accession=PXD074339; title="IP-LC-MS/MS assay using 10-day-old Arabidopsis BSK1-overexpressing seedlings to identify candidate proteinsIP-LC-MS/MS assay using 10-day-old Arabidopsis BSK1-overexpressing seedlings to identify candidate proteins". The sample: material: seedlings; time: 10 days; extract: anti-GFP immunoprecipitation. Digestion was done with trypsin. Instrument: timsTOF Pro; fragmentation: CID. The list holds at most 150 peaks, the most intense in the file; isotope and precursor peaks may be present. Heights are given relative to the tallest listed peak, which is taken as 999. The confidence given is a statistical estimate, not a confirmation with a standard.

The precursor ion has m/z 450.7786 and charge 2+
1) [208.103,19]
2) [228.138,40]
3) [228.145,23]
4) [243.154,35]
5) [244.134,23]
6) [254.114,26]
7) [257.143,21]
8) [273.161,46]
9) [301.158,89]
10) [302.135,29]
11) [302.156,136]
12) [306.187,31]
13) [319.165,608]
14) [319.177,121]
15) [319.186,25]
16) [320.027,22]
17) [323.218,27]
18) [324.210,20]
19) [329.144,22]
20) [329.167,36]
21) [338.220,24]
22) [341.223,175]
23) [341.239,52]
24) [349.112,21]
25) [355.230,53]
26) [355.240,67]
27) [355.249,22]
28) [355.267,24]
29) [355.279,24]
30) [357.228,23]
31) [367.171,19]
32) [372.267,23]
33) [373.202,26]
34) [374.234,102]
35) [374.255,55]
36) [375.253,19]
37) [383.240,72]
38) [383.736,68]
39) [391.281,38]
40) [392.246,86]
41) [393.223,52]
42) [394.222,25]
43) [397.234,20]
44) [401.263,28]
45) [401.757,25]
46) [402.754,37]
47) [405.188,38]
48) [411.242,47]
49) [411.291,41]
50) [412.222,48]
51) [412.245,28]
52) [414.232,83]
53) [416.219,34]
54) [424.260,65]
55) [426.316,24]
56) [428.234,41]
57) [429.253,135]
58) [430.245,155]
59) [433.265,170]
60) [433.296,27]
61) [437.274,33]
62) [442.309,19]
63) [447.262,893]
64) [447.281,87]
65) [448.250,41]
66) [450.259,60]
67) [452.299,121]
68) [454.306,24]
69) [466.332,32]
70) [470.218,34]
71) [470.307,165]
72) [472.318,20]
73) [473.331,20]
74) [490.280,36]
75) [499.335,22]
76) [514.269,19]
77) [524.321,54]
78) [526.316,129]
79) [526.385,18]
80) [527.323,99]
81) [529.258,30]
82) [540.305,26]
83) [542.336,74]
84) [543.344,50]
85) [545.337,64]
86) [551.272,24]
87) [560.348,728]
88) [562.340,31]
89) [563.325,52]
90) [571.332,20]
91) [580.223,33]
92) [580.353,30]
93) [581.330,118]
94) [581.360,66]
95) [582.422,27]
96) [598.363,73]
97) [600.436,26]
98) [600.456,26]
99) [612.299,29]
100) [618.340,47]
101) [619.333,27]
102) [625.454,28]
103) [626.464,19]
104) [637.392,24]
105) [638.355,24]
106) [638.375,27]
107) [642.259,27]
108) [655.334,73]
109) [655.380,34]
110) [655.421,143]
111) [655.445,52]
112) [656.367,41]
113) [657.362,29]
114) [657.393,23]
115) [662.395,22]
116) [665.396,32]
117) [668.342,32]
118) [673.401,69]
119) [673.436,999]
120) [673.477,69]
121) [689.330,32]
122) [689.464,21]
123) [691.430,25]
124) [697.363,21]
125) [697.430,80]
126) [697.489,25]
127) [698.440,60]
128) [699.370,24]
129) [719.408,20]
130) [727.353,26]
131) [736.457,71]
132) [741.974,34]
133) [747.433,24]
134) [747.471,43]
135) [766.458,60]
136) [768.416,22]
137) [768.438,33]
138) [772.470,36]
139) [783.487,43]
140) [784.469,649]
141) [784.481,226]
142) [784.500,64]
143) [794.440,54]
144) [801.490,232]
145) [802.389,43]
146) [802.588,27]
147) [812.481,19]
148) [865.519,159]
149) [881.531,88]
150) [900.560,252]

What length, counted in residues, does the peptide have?
It has 8 residues.

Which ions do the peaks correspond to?
* 319.17 = y3 +N[Deamidated]GK
* 447.26 = y4 +K
* 560.35 = y5 +I
* 673.44 = y6 +L
* 801.49 = y7 +Q
* 228.14 = b2 +VQ
* 341.22 = b3 +L
* 454.31 = b4 +I
* 697.43 = b6 +KN[Deamidated]
* 302.14 = y3-NH3
* 429.25 = y4-H2O
* 784.47 = y7-NH3
* 437.27 = b4-NH3
* 736.46 = b7-H2O
* 426.32 = a4
* 900.56 = precursor
* 244.13 = int KN[Deamidated]
* 355.24 = int QLI
* 470.31 = int LIKN[Deamidated]
* 698.44 = b6 13C

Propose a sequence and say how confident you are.
VQLIKN[Deamidated]GK
Confidence: 0.95

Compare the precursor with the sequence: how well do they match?
By calculation the m/z is 450.7793, which means an error of -1.5 ppm.